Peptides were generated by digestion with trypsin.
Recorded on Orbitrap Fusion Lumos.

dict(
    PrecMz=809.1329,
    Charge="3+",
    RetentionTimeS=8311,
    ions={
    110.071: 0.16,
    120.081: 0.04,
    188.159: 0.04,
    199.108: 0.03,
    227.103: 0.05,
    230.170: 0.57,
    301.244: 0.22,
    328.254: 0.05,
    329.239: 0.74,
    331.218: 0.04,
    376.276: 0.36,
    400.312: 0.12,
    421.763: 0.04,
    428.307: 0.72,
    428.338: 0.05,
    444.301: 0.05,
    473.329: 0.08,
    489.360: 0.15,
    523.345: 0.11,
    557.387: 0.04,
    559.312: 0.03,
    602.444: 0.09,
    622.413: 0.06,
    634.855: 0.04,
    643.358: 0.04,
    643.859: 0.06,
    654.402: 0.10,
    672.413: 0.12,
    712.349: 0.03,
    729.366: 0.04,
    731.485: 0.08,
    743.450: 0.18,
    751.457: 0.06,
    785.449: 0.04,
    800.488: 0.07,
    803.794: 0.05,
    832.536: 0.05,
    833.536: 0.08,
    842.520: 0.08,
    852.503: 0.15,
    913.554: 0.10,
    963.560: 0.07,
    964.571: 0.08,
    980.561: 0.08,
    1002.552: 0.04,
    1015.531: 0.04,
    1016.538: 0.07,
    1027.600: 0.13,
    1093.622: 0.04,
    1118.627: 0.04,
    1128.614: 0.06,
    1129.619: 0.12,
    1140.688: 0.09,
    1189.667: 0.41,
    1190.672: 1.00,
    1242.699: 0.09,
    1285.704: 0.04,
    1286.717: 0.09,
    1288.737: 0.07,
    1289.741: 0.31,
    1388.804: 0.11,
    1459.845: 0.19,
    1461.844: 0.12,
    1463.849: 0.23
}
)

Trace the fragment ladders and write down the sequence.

The neutral mass calculated from the precursor m/z 809.1329 and charge 3+ is 2424.377 Da.

Stepping through the y ions from the C-terminus, beginning from water plus a proton (19.018):
y1 376.276: +357.258 = K(+229.16)
y2 523.345: +147.069 = F
y3 622.413: +99.068 = V
y4 751.457: +129.044 = E
y5 852.503: +101.046 = T
y6 980.561: +128.058 = Q
y ion 1285.704: +305.143 = residues not identified by this step
End of the y ladder to MH+: 1139.68 = residues not identified by this step

b ladder, starting at 1.007 for a proton, read from the N-terminus:
b1 331.218: +330.211 = T with the terminal +229.16
b2 444.301: +113.083 = L/I
b3 557.387: +113.086 = L/I
b4 672.413: +115.026 = D
b5 743.450: +71.037 = A
b6 842.520: +99.070 = V
b7 913.554: +71.034 = A
b8 1027.600: +114.046 = N
b9 1140.688: +113.088 = L/I

The steps fix (tmt)-TLLDAVANL(305.143 Da)QTEVFK(tmt), where a mass stands for residues that they leave open. L is written for L/I.

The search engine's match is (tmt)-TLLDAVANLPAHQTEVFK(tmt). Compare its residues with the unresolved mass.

Gap 305.143 -> PAH (305.149)
Its calculated mass is 2424.378 Da, and the precursor gives 2424.377.

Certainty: very high
Assigned peaks: 110.071 immonium H | 120.081 immonium F | 230.170 whole tag | 331.218 b1+ | 376.276 y1+ | 444.301 b2+ | 523.345 y2+ | 557.387 b3+ | 559.312 y7++ | 622.413 y3+ | 643.358 y9++ | 643.859 y9++ M+1 | 654.402 b4-H2O+ | 672.413 b4+ | 743.450 b5+ | 751.457 y4+ | 842.520 b6+ | 852.503 y5+ | 913.554 b7+ | 980.561 y6+ | 1027.600 b8+ | 1140.688 b9+ | 1285.704 y9+
Likely co-fragmented peptide: (tmt)-VVPEMTELLK(tmt) (2+, m/z 808.99): 428.307 b2+ | 489.360 y2+ | 602.444 y3+ | 731.485 y4+ | 832.536 y5+ | 1015.531 b7+ | 1128.614 b8+ | 1189.667 y8+ | 1288.737 y9+